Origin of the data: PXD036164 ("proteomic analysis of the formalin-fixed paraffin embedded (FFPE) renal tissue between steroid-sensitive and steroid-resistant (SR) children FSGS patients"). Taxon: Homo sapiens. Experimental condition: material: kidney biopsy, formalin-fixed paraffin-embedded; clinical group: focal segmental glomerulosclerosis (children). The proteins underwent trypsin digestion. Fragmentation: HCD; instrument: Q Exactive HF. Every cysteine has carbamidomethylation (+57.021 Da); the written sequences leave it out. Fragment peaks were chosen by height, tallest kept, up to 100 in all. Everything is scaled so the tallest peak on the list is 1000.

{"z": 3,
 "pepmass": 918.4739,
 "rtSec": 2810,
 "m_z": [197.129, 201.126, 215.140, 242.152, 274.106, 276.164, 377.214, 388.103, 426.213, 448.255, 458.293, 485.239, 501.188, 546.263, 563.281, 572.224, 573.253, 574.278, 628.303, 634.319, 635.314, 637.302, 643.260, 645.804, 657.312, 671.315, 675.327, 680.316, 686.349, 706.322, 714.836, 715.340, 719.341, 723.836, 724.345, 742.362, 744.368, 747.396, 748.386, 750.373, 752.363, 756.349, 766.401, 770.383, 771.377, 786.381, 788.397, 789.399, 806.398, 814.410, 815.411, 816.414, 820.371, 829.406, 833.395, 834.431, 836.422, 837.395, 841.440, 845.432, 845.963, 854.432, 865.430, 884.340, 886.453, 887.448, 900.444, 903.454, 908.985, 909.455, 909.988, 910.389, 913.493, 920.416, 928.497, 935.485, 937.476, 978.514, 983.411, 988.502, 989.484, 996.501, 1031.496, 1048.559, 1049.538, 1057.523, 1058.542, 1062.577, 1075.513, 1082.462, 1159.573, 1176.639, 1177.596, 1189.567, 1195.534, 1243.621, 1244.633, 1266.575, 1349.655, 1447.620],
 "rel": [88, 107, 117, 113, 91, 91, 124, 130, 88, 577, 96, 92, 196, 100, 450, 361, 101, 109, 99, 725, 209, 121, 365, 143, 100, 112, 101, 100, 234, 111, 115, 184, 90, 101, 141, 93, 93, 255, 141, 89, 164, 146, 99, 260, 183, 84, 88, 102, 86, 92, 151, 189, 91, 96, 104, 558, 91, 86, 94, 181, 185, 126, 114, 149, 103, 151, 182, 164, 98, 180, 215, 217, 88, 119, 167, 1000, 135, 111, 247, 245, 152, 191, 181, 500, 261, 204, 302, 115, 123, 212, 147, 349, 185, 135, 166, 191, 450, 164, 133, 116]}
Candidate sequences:
1) FAAEHTIFASNTSSLQITSIAN(+0.98)ATTR (99%)
PTMs: deamidation on N22; Monoisotopic mass: 2752.3668 Da; Intensity explained: 38%; Neutral mass: 2752.400 Da; Order not fixed by the main ion series: F1-T6, F8-A9, S13-L15, T25-R26
Fragment assignments:
* 935.49 = y9
* 634.32 = y6
* 448.26 = y4
* 834.43 = y8
* 1048.56 = y10
* 563.28 = y5
* 1176.64 = y11
* 770.38 = b7
* 747.40 = y7
* 988.50 = b9
* 1057.52 = b10-H2O
* 816.41 = y8-H2O
* 752.36 = b7-H2O
* 1159.57 = y11-NH3
* 645.80 = b12²⁺
* 1189.57 = b11
* 377.21 = y3
* 1075.51 = b10
* 637.30 = b12-NH3²⁺
* 789.40 = b15²⁺
* 723.84 = b14-H2O²⁺
* 680.32 = b13-H2O²⁺
* 657.31 = b6
* 546.26 = y5-NH3
* 276.16 = y2